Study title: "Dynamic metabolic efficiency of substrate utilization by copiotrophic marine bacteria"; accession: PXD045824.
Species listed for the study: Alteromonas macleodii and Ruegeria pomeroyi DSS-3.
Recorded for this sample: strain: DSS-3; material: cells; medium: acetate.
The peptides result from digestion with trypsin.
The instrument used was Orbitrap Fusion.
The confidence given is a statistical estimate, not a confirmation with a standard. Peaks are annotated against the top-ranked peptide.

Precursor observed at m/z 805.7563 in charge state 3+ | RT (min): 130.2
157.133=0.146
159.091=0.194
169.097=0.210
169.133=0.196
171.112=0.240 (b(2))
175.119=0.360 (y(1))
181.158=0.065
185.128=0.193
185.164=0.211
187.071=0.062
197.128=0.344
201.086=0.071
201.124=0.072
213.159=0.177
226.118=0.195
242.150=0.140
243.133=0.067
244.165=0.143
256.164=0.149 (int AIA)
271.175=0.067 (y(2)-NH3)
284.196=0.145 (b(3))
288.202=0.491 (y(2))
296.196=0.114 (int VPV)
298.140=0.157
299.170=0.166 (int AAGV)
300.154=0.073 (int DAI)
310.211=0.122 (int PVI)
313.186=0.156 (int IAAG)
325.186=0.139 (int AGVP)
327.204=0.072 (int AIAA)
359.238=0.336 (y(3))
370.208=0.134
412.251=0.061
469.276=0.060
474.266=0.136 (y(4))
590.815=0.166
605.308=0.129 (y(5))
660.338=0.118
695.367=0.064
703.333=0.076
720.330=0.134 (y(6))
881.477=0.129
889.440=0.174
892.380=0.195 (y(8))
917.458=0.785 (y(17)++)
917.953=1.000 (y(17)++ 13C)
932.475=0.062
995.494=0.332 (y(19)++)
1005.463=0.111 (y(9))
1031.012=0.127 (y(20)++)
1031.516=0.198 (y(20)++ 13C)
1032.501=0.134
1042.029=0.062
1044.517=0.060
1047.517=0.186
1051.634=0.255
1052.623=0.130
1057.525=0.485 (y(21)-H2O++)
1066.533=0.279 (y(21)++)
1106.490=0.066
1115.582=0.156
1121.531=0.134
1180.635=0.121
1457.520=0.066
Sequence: VAIAAGVPVIPATEVLGDDMDAIR and a sodium ion in place of a proton (+21.982 Da), position not fixed by the fragments
Certainty: 0.90
Protein: Pyruvate carboxylase (pyc, Q5LU87)
Protein positions: 125-148
Organism: Ruegeria pomeroyi
Observed mass: 2414.247 Da